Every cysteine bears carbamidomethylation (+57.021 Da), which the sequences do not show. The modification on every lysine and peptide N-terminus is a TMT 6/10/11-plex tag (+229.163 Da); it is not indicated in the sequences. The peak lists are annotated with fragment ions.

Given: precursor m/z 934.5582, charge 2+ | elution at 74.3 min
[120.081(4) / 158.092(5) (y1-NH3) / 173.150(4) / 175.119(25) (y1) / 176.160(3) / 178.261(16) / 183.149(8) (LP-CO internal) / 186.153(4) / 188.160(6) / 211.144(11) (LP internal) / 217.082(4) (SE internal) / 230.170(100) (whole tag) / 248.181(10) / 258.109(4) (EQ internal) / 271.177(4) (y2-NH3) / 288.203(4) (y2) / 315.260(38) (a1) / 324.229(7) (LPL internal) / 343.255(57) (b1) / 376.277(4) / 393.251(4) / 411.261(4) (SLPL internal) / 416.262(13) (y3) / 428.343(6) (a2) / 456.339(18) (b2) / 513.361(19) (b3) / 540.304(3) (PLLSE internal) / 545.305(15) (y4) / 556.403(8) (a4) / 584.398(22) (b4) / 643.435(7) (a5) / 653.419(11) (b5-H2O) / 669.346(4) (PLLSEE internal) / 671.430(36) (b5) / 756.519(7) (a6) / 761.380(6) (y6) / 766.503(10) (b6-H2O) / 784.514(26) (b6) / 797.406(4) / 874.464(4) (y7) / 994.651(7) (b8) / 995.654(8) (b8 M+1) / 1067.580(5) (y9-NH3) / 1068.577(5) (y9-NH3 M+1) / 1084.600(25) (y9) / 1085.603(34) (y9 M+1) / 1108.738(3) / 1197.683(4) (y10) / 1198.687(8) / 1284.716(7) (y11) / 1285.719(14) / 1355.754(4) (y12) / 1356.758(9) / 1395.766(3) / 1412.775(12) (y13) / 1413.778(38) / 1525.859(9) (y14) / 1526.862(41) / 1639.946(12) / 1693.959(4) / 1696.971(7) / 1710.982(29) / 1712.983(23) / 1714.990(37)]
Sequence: LLGASLPLLSEEQLR (secure, 99%)
Modifications: only the fixed ones; Mass error: +2.0 ppm; Backbone bonds with an ion: 12 of 14; Source protein: Myb-binding protein 1A isoform X3 (Mybbp1a, A0A9J7GDD4); Position in protein: 307-321; Species: Cricetulus griseus; Precursor neutral mass: 1867.102 Da; Order not fixed by the main ion series: P7-L8, S10-E11

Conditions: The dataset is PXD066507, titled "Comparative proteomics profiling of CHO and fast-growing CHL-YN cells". The specimen is from Cricetulus griseus. Experimental condition: tmt channels: CHO-K1-IgG cells, CHL-YN-IgG cells, lung tissue (triplicates); fraction: 24. Proteolytic enzyme: trypsin. The instrument in this experiment was Orbitrap Fusion Lumos; ions were fragmented by HCD.